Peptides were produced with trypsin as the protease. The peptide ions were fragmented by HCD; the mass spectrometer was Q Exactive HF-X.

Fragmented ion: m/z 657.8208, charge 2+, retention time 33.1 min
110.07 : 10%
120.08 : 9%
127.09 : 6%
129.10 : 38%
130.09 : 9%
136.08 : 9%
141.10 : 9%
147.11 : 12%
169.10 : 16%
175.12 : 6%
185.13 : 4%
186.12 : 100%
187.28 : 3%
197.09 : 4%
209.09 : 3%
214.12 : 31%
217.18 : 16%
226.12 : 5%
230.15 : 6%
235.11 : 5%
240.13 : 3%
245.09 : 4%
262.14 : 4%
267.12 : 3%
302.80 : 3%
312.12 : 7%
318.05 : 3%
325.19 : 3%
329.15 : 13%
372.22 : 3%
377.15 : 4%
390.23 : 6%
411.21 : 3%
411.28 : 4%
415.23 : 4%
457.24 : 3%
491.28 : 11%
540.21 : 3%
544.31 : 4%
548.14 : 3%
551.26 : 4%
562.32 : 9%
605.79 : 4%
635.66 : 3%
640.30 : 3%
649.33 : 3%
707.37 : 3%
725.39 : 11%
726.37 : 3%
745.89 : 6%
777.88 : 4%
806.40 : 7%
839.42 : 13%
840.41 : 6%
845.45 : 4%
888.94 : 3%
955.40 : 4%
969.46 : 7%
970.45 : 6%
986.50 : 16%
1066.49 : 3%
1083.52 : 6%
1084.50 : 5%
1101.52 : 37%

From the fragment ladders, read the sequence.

Given a precursor m/z of 657.8208 and a charge of 2+, the neutral mass equals 1313.627 Da.

y-ion series, C-terminus onward, starting at 19.018 (water plus a proton):
y1 147.11: +128.09 = K
y2 262.14: +115.03 = D
y3 390.23: +128.09 = K
y4 491.28: +101.05 = T
y5 562.32: +71.04 = A
y6 725.39: +163.07 = Y
y7 839.42: +114.03 = N
y8 986.50: +147.08 = F
y9 1101.52: +115.02 = D
Final y -> MH+: 213.11 = a gap that may be G + R, or N + V (this step gives no order)

Stepping through the b ions from the N-terminus, beginning from a proton (1.007):
b2 214.12: +213.11 = a gap that may be G + R, or N + V (this step gives no order)
b3 329.15: +115.03 = D

The steps fix [213.11 Da]DFNYATKDK, where a mass stands for residues that they leave open.

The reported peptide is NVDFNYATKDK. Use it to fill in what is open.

- NV: calculated 213.111, observed 213.11
The whole peptide comes to 1313.625 Da, against 1313.627 measured.

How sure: confident, 99%
Assigned peaks:
120.08: F immonium
129.10: y1-H2O
130.09: y1-NH3
136.08: Y immonium
147.11: y1
186.12: a2
197.09: b2-NH3
214.12: b2
230.15: int TK
235.11: int YA
262.14: y2
312.12: b3-NH3
329.15: b3
372.22: y3-H2O
377.15: int DFN
390.23: y3
411.21: y7-H2O(2+)
491.28: y4
540.21: int DFNY
544.31: y5-H2O
551.26: y9(2+)
562.32: y5
707.37: y6-H2O
725.39: y6
839.42: y7
969.46: y8-NH3
986.50: y8
1084.50: y9-NH3
1101.52: y9